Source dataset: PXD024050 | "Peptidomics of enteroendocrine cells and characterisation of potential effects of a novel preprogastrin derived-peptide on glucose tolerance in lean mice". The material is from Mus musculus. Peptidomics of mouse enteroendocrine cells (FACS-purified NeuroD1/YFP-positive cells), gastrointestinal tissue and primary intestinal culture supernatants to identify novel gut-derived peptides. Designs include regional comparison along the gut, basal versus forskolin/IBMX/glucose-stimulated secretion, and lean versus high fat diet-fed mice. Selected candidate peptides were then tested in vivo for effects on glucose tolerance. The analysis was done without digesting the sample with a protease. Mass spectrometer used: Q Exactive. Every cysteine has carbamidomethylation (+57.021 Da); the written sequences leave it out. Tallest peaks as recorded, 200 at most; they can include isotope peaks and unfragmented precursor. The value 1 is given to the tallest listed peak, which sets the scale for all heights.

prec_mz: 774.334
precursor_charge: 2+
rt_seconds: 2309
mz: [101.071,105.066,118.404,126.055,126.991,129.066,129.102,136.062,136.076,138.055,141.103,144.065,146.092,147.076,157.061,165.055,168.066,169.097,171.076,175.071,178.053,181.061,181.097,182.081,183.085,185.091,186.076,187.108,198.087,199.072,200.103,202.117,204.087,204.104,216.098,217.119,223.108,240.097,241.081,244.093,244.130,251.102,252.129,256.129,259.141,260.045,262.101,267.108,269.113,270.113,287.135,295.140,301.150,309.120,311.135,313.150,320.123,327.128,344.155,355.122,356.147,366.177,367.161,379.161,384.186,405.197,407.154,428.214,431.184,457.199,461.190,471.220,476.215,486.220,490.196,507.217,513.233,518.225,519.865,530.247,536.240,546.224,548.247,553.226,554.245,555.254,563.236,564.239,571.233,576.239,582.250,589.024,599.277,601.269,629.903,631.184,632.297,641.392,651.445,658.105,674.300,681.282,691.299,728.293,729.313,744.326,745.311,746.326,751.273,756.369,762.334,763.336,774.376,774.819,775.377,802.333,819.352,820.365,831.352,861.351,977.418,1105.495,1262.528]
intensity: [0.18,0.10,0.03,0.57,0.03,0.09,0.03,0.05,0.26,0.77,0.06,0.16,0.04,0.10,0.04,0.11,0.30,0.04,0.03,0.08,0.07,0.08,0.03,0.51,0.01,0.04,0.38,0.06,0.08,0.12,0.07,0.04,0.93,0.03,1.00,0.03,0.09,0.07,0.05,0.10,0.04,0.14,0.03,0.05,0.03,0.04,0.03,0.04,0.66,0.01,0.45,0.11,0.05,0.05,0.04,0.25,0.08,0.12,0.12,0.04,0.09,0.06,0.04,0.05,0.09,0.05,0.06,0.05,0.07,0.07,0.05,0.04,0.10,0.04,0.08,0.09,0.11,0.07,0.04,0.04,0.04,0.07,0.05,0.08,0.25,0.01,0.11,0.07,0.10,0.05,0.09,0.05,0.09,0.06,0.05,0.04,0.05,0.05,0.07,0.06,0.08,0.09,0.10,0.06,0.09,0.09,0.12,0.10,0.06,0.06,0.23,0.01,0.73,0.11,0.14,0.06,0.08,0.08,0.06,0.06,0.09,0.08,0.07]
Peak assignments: y1 = 182.081, y2 = 269.113, y3 = 356.147, y5 = 571.233, b2 = 216.098, b3 = 287.135, b4 = 384.186, b5 = 471.220, b6 = 599.277, b7 = 762.334, b9 = 977.418, b10 = 1105.495, y2-18 = 251.102, y5-18 = 553.226, y6-18 = 681.282, b2-18 = 198.087, b2-17 = 199.072, b4-18 = 366.177, b4-17 = 367.161, b6-17 = 582.250, b7-18 = 744.326, b7-17 = 745.311, b8-18 = 831.352, b12-17 = 1262.528, a3 = 259.141, internal SSS-18 = 244.093, internal APS = 256.129, internal SSS = 262.101, internal PSQ-18 = 295.140, internal PSQ = 313.150, internal SQQ = 344.155, internal SQY = 379.161, internal PSQY = 476.215, internal QYSQ = 507.217, immonium Q = 101.071, immonium Y = 136.076, y1 iso1 = 183.085, y2 iso1 = 270.113, b7 iso1 = 763.336
Suggested sequence: SQAPSQYSQQSSSY [0.99]
Modifications: none | Monoisotopic mass: 1546.6536 Da | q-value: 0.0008 | From protein: RNA-binding protein EWS (Ewsr1, Q61545) | Protein's organism: Mus musculus | Measured neutral mass: 1546.653 Da